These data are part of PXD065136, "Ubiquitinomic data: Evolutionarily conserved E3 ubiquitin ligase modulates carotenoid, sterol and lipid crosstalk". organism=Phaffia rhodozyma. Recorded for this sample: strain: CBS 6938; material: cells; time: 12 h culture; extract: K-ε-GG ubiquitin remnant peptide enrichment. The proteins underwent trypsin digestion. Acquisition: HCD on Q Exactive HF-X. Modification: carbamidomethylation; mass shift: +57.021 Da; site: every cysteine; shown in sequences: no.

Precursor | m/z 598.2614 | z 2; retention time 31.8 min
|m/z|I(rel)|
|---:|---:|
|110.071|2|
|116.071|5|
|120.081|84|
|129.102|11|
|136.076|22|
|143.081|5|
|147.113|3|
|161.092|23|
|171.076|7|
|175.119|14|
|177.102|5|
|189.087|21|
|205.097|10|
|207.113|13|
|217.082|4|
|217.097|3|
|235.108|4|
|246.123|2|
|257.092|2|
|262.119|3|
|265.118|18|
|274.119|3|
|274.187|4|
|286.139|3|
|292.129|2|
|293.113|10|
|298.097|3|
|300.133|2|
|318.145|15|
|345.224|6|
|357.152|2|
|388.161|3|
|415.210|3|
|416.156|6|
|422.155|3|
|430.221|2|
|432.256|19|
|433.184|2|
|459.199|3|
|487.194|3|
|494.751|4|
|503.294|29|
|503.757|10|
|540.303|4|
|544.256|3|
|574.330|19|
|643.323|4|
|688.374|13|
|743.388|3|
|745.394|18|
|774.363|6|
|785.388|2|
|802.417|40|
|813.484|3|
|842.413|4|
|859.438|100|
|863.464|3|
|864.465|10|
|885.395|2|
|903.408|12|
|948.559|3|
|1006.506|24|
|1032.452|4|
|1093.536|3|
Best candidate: YEEMVEHMK
Match probability: 0.90
Other candidates: none in contention
PTMs: none
Theoretical neutral mass: 1194.5049 Da
Matched intensity: 15%
Bonds covered: 7 of 8
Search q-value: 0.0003
Taxon: Phaffia rhodozyma
Observed mass: 1194.508 Da
Fragment matches:
- 110.071: immonium H
- 129.102: y1-H2O
- 136.076: immonium Y
- 147.113: y1
- 265.118: a2
- 293.113: b2
- 415.210: y3
- 422.155: b3
- 544.256: y4
- 643.323: y5
- 774.363: y6
- 885.395: y7-H2O
- 903.408: y7
- 1032.452: y8
Further peaks fit a co-eluting peptide: TSFGGGNAASAVR (2+, m/z 597.80): y1 175.119, b2 189.087, y2 274.187, y3 345.224, y4 432.256, y5 503.294, y6 574.330, y7 688.374, y8 745.394, y9 802.417, y10 859.438, y11 1006.506, y12 1093.536